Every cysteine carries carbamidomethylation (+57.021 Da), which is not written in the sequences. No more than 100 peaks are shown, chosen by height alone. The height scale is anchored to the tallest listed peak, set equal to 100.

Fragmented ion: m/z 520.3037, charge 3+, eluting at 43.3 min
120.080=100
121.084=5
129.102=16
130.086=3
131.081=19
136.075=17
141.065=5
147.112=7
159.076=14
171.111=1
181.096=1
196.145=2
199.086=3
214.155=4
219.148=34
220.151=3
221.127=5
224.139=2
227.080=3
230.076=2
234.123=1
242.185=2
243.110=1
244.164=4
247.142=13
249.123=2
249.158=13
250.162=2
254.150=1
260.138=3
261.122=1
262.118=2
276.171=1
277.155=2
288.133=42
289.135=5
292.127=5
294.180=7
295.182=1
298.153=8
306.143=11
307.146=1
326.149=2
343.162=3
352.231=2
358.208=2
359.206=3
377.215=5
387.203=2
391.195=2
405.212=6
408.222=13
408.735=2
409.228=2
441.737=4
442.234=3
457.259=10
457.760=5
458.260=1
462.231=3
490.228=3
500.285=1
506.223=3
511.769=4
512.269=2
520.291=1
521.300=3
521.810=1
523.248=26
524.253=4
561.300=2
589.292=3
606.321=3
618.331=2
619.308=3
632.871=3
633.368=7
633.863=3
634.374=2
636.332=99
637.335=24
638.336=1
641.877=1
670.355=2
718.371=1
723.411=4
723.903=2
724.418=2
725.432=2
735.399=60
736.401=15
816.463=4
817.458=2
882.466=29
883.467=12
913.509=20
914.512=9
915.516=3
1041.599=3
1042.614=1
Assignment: IYQIKPPITFNPK
Chance of being right: 99%
Theoretical neutral mass: 1557.8919 Da
Intensity explained: 32%
Cleavages seen: 10 of 12
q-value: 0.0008
Species: Caenorhabditis elegans
Neutral mass: 1557.889 Da
Order not fixed by the main ion series: P7-I8, T9-F10
Explained peaks: 120.080 -> imm(F); 121.084 -> imm(F) M+1; 129.102 -> y1-H2O; 130.086 -> y1-NH3; 136.075 -> imm(Y); 147.112 -> y1; 244.164 -> y2; 249.158 -> a2; 250.162 -> a2 M+1; 277.155 -> b2; 358.208 -> y3; 377.215 -> a3; 387.203 -> b3-H2O; 405.212 -> b3; 408.735 -> y7++; 457.259 -> y8++; 457.760 -> y8++ M+1; 458.260 -> y8++ M+2; 500.285 -> b4-H2O; 589.292 -> y5-NH3; 606.321 -> y5; 632.871 -> y11-H2O++; 633.368 -> y11-NH3++; 641.877 -> y11++; 670.355 -> internal PPITFN; 723.411 -> y12++; 725.432 -> b6-H2O; 816.463 -> y7; 913.509 -> y8; 914.512 -> y8 M+1; 915.516 -> y8 M+2; 1041.599 -> y9

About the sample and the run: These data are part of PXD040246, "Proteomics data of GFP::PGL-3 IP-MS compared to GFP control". Organism(s): Caenorhabditis elegans. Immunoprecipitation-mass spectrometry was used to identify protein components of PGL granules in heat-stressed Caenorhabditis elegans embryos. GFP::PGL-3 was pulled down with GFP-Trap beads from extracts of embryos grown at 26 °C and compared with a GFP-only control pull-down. Recorded for this sample: material: embryos; treatment: heat stress (26 °C); extract: GFP-Trap immunoprecipitation. The protease here was trypsin. Setup: Orbitrap Exploris 480, HCD.